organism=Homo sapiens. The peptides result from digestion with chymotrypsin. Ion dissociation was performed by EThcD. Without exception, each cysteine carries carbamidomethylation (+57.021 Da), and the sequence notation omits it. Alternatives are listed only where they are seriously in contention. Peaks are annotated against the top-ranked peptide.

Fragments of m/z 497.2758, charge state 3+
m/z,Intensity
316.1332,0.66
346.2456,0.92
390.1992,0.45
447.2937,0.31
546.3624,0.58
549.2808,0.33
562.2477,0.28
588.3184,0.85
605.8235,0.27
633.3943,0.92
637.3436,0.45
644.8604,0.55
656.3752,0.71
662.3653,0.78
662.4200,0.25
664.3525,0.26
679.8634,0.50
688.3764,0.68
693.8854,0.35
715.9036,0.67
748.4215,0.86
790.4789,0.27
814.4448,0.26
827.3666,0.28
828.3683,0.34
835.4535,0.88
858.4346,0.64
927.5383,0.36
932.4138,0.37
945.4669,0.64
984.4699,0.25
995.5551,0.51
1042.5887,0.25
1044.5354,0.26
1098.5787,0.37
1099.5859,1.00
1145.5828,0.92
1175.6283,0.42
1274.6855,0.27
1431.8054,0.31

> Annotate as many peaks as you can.
346.2456 → c3
447.2937 → c4
546.3624 → c5
588.3184 → c11++
633.3943 → c6
637.3436 → z12++
644.8604 → c12++
656.3752 → z6
679.8634 → b13++
688.3764 → c13++
693.8854 → z13++
748.4215 → c7
835.4535 → c8
858.4346 → z8
945.4669 → z9
1044.5354 → z10
1145.5828 → z11
1175.6283 → c11
1274.6855 → z12+H

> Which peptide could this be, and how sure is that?
SLKTVSDSKPDLSL (0.99)

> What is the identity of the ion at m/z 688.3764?
Assignment for m/z 688.3764: c13++, i.e. the first 13 residues (SLKTVSDSKPDLS), charge 2+.

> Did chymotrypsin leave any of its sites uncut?
The count is 2, after L2 and L12.

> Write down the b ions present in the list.
b13.

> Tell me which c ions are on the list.
c3, c4, c5, c6, c7, c8, c11, c12 and c13.